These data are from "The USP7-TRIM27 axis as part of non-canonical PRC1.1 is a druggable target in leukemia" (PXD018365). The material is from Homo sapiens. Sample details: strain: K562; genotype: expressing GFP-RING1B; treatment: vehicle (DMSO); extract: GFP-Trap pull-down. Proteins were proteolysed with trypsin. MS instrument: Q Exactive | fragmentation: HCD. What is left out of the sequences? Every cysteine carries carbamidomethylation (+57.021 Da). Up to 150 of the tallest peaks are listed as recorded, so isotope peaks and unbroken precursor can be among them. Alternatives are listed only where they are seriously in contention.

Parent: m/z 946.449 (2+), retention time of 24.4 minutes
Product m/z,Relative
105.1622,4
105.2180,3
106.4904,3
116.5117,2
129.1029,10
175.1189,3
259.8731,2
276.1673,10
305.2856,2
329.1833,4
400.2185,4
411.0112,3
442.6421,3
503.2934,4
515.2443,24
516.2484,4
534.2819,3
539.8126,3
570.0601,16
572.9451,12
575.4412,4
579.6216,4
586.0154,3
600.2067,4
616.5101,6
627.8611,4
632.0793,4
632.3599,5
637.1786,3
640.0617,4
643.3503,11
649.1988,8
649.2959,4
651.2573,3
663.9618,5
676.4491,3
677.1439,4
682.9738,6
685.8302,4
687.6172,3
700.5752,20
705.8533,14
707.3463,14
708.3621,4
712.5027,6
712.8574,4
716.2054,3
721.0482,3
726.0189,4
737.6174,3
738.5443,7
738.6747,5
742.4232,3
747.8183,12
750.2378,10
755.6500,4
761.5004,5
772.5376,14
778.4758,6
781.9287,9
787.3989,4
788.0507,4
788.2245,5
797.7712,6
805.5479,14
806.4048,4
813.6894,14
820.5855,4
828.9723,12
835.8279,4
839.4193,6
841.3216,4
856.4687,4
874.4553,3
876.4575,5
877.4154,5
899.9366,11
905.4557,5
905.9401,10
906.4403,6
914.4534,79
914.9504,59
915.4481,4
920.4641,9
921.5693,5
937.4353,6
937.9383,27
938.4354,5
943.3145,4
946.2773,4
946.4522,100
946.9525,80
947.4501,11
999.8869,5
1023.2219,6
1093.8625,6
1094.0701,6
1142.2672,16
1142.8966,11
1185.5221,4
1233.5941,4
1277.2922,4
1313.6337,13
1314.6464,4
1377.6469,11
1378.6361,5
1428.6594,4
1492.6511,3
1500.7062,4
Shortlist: {"KAEADGSGQQNVGM[Oxidation]NLTR": "99%"}
Theoretical neutral mass: 1890.8854 Da
Matched intensity: 49%
Protein: Polyhomeotic-like protein 1 (PHC1, P78364)
Residues: 338-355
Taxon: Homo sapiens
Peak identities:
- y1, 175.1189
- y2, 276.1673
- b3, 329.1833
- b4, 400.2185
- y4, 503.2934
- b5, 515.2443
- b5 13C, 516.2484
- y6-CH4SO, 643.3503
- y6, 707.3463
- y7-CH4SO, 742.4232
- y7, 806.4048
- parent-CH4SO++, 914.4534
- parent-CH4SO++ 13C, 914.9504
- parent-CH4SO++ 13C2, 915.4481
- y8, 920.4641
- parent-H2O++, 937.4353
- parent-NH3++, 937.9383
- parent-NH3++ 13C, 938.4354
- parent++, 946.4522
- parent++ 13C, 946.9525
- parent++ 13C2, 947.4501
- y11, 1233.5941
- y13, 1377.6469
- y14, 1492.6511